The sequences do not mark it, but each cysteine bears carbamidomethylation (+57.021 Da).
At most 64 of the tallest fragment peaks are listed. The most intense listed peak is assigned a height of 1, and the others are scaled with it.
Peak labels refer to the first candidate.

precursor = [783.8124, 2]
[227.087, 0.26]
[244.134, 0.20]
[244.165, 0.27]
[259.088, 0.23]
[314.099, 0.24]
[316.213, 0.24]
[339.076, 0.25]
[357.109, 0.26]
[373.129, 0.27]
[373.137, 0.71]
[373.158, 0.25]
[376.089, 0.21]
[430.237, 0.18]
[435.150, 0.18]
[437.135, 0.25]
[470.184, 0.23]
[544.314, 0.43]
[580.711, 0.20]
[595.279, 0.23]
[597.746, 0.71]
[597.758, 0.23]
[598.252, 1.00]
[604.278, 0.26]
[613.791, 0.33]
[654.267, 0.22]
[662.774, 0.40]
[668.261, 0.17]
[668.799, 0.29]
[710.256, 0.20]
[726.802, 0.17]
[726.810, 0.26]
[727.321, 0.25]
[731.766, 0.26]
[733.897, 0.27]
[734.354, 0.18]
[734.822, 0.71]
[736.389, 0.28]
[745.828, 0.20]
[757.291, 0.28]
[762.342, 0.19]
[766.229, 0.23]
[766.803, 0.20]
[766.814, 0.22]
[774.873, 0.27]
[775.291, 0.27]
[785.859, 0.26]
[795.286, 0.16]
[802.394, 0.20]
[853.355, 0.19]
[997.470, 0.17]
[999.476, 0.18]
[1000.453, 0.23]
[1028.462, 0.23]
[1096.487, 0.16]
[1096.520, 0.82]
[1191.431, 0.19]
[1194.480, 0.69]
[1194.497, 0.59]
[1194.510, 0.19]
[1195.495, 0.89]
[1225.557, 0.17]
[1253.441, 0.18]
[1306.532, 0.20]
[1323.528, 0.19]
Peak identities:
m/z 244.165: y2
m/z 373.137: b3
m/z 430.237: y4
m/z 470.184: b4
m/z 597.746: y10 2+
m/z 598.252: y10 2+ 13C
m/z 668.261: b6-H3PO4
m/z 726.802: y12 2+
m/z 734.822: parent-H3PO4 2+
m/z 766.229: b6
m/z 775.291: parent-NH3 2+
m/z 999.476: y9-H3PO4
m/z 1096.520: y10-H3PO4
m/z 1194.497: y10
m/z 1225.557: y11-H3PO4
m/z 1306.532: y11-NH3
m/z 1323.528: y11
Hits: {"NEEPS(+79.97)EEEIDAPK": "99%"}
Mods: phosphorylation on S5
Error: -2.0 ppm
Protein: Nucleolar RNA helicase 2 (DDX21, Q9NR30)
Measured neutral mass: 1565.610 Da

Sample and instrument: Sample organism: Homo sapiens. Sample conditions: strain: HEK293T; material: cell lysate; extract: TiO2 phosphopeptide enrichment. Proteins were proteolysed with trypsin.